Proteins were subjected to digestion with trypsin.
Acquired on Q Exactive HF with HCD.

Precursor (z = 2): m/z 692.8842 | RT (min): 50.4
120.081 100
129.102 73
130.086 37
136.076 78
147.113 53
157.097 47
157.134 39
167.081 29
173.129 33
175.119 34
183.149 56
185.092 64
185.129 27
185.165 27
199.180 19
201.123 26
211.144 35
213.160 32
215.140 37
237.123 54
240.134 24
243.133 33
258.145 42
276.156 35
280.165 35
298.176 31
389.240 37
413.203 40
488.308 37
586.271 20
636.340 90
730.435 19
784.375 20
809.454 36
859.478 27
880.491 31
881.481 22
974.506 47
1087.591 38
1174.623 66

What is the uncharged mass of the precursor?
The calculation (m/z − 1.00728) × 2 returns 1383.754 Da.

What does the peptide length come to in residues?
It has 12 residues.

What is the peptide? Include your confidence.
IPSLDELEVIEK
Match probability: 99%

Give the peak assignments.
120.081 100 ?
129.102 73 y1-H2O
130.086 37 y1-NH3
136.076 78 ?
147.113 53 y1
157.097 47 internal PS-CO
157.134 39 ?
167.081 29 internal PS-H2O
173.129 33 internal SL-CO
175.119 34 ?
183.149 56 a2
185.092 64 internal PS
185.129 27 ?
185.165 27 internal VI-CO
199.180 19 ?
201.123 26 internal SL
211.144 35 b2
213.160 32 internal VI
215.140 37 internal EL-CO
237.123 54 ?
240.134 24 ?
243.133 33 internal EL
258.145 42 y2-H2O
276.156 35 y2
280.165 35 b3-H2O
298.176 31 b3
389.240 37 y3
413.203 40 internal PSLD
488.308 37 y4
586.271 20 ?
636.340 90 y11++
730.435 19 y6
784.375 20 ?
809.454 36 ?
859.478 27 y7
880.491 31 ?
881.481 22 ?
974.506 47 y8
1087.591 38 y9
1174.623 66 y10